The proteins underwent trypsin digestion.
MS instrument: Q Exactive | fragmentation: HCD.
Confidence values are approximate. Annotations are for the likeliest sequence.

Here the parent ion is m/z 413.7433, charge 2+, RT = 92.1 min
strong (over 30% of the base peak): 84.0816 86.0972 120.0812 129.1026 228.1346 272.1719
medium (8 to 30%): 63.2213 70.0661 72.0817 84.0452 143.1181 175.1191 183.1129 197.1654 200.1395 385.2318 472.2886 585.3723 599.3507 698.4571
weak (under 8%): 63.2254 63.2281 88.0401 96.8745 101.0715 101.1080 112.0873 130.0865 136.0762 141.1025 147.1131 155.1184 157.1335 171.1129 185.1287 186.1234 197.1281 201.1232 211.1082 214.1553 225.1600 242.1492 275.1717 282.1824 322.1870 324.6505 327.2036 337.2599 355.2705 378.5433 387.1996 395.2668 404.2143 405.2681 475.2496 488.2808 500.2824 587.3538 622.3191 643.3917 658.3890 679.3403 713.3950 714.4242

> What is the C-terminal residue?
R, arginine.

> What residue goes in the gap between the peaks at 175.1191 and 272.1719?
Here the gap is 97.0528, a match for proline (P) with its residue mass of 97.0528.

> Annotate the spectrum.
y1+ +R 175.1191
y2+ +P 272.1719
y3+ +D 387.1996
y4+ +I 500.2824
y5+ +V 599.3507
y6+ +N 713.3950
b2+ +LN 228.1346
b3+ +V 327.2036
b2-NH3+ 211.1082
a2+ 200.1395
immonium P 70.0661
immonium V 72.0817
immonium L/I 86.0972
immonium D 88.0401
immonium R-NH3 112.0873

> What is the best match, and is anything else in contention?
{"LNVIDPR": "99%"}

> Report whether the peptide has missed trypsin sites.
Count: 0.

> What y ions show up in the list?
y1, y2, y3, y4, y5 and y6.

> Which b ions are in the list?
b2 and b3.

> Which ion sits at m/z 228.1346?
At m/z 228.1346 the ion is b2+, which denotes the first 2 residues (LN), charge 1+.